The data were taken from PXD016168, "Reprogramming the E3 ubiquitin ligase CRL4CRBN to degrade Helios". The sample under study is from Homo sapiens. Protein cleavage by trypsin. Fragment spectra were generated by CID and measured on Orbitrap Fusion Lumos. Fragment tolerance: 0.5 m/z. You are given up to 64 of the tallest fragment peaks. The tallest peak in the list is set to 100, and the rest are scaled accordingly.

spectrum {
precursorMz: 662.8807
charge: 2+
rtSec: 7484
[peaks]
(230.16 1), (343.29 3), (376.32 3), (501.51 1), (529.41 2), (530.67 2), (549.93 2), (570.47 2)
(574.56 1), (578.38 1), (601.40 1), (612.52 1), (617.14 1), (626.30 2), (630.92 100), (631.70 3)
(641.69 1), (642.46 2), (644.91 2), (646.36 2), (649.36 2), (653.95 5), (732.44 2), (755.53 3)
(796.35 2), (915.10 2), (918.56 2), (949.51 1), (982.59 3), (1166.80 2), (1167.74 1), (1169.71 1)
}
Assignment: [+229.1629]-LWM[+15.9949]AAMK[+229.1629] - high
Modifications: a TMT 6/10/11-plex tag on the N-terminus, oxidation on M3 and a TMT 6/10/11-plex tag on K7
Theoretical neutral mass: 1323.7449 Da
Precursor error: +1.5 ppm
Cleavages seen: 5 of 6
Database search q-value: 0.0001
Source protein: Glutathione S-transferase omega-1 (GSTO1, P78417)
Location: 201-207
Measured neutral mass: 1323.747 Da
Explained peaks: p-18^2+ (653.95); y6 (982.59); y1 (376.32); b1 (343.29); y4 (649.36); y5 (796.35); b6 (949.51); y3 (578.38)